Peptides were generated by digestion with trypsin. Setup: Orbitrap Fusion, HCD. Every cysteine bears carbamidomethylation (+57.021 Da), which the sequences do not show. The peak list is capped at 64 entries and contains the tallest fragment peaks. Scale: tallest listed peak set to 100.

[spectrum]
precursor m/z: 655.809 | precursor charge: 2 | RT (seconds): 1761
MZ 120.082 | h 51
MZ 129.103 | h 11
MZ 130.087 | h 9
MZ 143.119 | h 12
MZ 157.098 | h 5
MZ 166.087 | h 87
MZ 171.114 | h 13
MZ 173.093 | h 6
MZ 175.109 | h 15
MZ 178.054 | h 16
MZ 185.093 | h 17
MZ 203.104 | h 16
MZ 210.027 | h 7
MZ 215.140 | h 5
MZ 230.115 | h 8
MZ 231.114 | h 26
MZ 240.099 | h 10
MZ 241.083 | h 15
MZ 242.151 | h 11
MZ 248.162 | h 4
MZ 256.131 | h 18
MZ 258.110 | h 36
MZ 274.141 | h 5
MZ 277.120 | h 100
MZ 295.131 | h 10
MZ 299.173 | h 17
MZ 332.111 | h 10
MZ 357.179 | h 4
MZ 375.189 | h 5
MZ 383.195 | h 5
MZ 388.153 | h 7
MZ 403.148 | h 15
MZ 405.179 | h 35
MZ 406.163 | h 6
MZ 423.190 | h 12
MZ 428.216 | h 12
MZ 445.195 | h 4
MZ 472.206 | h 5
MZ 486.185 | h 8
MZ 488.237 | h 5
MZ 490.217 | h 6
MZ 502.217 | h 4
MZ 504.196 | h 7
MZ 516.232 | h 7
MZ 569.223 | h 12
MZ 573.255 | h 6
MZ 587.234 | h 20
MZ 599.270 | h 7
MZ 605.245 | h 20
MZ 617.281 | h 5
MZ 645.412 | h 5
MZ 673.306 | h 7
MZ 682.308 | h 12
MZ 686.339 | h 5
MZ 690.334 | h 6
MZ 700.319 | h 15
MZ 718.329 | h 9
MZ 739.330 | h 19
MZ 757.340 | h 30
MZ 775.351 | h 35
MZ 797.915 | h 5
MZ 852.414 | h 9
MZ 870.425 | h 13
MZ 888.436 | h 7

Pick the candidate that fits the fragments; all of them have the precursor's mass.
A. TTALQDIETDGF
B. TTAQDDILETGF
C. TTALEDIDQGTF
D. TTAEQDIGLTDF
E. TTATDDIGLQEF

E; TTATDDIGLQEF.

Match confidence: 0.99
Peak identities: imm. F (120.082), internal-IG-CO (143.119), y1 (166.087), internal-IG (171.114), internal-TA (173.093), a2 (175.109), b2-H2O (185.093), b2 (203.104), internal-QE-CO (230.115), internal-QE-H2O (240.099), internal-LQ (242.151), b3-H2O (256.131), internal-QE (258.110), b3 (274.141), y2-H2O (277.120), y2 (295.131), internal-GLQ (299.173), internal-TDD (332.111), b4-H2O (357.179), b4 (375.189), internal-ATDD (403.148), y3-H2O (405.179), y3-NH3 (406.163), y3 (423.190), internal-GLQE (428.216), internal-TDDI (445.195), b5-H2O (472.206), b5 (490.217), b6-H2O (587.234), b6 (605.245), a7 (690.334), b7-H2O (700.319), b7 (718.329), b8-H2O (757.340), b8 (775.351), b9-H2O (870.425), b9 (888.436)